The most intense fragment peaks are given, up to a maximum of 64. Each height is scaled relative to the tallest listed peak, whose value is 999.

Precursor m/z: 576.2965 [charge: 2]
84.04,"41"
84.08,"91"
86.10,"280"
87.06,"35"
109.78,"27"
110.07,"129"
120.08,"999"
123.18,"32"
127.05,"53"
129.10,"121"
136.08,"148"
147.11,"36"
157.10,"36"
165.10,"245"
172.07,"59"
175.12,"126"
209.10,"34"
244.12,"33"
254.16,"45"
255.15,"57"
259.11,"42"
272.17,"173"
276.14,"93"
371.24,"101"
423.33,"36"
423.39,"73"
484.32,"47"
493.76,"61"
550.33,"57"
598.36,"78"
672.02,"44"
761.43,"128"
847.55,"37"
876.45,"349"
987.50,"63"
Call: FQDYNIVPR (prob. 99%)
Molecular formula: C53H78N14O15
Bonds covered: 7 of 8
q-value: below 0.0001
Order not fixed by the main ion series: F1-Q2
Peak annotations:
84.04,"41" <immonium Q-NH3>
84.08,"91" <n/a>
86.10,"280" <immonium L/I>
87.06,"35" <immonium N>
109.78,"27" <n/a>
110.07,"129" <n/a>
120.08,"999" <immonium F>
123.18,"32" <n/a>
127.05,"53" <n/a>
129.10,"121" <n/a>
136.08,"148" <immonium Y>
147.11,"36" <n/a>
157.10,"36" <n/a>
165.10,"245" <n/a>
172.07,"59" <n/a>
175.12,"126" <y1>
209.10,"34" <n/a>
244.12,"33" <n/a>
254.16,"45" <y2-H2O>
255.15,"57" <y2-NH3>
259.11,"42" <b2-NH3>
272.17,"173" <y2>
276.14,"93" <b2>
371.24,"101" <y3>
423.33,"36" <n/a>
423.39,"73" <n/a>
484.32,"47" <y4>
493.76,"61" <y8-H2O++>
550.33,"57" <n/a>
598.36,"78" <y5>
672.02,"44" <n/a>
761.43,"128" <y6>
847.55,"37" <n/a>
876.45,"349" <y7>
987.50,"63" <y8-NH3>

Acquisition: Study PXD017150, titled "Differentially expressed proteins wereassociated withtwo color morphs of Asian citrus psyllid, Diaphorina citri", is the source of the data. Species: Diaphorina citri. Proteins were cut into peptides with trypsin. For these measurements the instrument was Q Exactive.